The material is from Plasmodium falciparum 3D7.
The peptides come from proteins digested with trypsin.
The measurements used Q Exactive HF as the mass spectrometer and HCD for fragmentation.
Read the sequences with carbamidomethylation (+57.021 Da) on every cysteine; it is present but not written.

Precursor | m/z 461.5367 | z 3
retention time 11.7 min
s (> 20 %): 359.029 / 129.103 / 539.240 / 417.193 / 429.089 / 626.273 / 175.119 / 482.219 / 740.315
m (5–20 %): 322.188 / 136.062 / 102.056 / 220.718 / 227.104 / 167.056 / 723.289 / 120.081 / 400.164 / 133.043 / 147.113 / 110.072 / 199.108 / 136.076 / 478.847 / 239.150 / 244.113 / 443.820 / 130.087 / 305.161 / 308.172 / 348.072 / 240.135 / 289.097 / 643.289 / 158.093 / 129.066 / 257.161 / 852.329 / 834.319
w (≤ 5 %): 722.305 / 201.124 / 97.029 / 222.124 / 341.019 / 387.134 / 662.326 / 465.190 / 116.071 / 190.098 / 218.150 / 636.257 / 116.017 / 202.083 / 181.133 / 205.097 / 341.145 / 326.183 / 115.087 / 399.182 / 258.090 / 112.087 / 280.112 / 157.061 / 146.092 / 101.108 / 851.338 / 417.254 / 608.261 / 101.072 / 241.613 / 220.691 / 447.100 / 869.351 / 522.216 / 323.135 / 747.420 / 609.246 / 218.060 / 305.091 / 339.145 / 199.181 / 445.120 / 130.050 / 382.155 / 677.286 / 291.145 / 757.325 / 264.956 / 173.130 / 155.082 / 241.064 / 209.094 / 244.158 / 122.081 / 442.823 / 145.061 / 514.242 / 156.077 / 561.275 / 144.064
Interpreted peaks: 175.119 [y1+], 322.188 [y2+], 482.219 [y3+], 241.613 [y3++], 539.240 [y4+], 626.273 [y5+], 740.315 [y6+], 869.351 [y7+], 257.161 [b2+], 417.193 [b3+], 514.242 [b4+], 643.289 [b5+], 757.325 [b6+], 158.093 [y1-NH3+], 305.161 [y2-NH3+], 465.190 [y3-NH3+], 522.216 [y4-NH3+], 608.261 [y5-H2O+], 609.246 [y5-NH3+], 722.305 [y6-H2O+], 723.289 [y6-NH3+], 852.329 [y7-NH3+], 239.150 [b2-H2O+], 240.135 [b2-NH3+], 120.081 [b2-H2O++], 399.182 [b3-H2O+], 400.164 [b3-NH3+], 101.108 [a1+], 305.091 [int SGC], 323.135 [int PEN-H2O], 341.145 [int PEN], 387.134 [int CPE], 101.072 [immonium Q], 102.056 [immonium E], 112.087 [immonium R-NH3], 133.043 [immonium C(cam)]
Call: KQCPENSGCFR - 99%
Calculated monoisotopic mass: 1381.5867 Da
Precursor error: +1.1 ppm
Backbone bonds with an ion: 9 of 10
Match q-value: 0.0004
Taxon: Plasmodium falciparum
Residues whose order the peaks leave open: K1-Q2